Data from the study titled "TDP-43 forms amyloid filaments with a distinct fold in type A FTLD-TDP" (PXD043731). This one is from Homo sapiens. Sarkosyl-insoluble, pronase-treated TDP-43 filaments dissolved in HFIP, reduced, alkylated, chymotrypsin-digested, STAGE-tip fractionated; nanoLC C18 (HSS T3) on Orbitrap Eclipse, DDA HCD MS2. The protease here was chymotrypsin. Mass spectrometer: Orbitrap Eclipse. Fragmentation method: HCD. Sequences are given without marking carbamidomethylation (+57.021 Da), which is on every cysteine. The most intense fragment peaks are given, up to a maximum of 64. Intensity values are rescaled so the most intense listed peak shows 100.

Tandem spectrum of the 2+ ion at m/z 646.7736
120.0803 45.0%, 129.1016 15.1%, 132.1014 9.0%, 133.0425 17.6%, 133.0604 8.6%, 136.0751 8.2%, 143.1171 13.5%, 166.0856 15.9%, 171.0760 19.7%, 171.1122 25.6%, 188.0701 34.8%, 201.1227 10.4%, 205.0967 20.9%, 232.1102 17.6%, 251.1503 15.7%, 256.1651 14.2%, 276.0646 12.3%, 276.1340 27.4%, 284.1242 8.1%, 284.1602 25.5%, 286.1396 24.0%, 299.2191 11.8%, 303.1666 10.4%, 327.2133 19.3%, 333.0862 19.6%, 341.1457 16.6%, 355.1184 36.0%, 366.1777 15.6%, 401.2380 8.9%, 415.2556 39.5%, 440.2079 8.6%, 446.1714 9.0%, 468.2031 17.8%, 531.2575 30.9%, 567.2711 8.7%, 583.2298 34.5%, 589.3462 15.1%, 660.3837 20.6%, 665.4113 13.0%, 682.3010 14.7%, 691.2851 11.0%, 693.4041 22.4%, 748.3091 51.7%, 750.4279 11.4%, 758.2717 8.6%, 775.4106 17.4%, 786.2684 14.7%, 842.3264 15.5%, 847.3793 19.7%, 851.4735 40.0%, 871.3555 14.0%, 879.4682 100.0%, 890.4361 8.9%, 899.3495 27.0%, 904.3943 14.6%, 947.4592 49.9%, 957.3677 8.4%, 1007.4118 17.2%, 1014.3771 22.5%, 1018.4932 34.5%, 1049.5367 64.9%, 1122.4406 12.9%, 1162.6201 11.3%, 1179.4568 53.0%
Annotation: {"166.0856": "y1", "531.2575": "y4", "691.2851": "y5", "748.3091": "y6", "847.3793": "y7", "1007.4118": "y8", "1122.4406": "y9", "1179.4568": "y10", "171.1122": "b2", "286.1396": "b3", "446.1714": "b4", "899.3495": "b8", "143.1171": "a2", "871.3555": "a8", "333.0862": "GDC internal", "355.1184": "GCH internal", "366.1777": "HLD internal", "468.2031": "GCHL internal", "120.0803": "immonium F", "133.0425": "immonium C(cam)"}
Suggested sequence: IGDCVGCHLDF
How sure: very high
Modified residues: only the fixed ones | Elemental formula: C54H81N15O18S2 | Calculated mass: 1291.5325 Da | Mass error: +0.1 ppm | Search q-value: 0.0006 | From protein: Leucine--tRNA ligase, mitochondrial (LARS2, Q15031) | Residues: 273-283 | Organism: Homo sapiens | Stretches of unproven order: L9-D10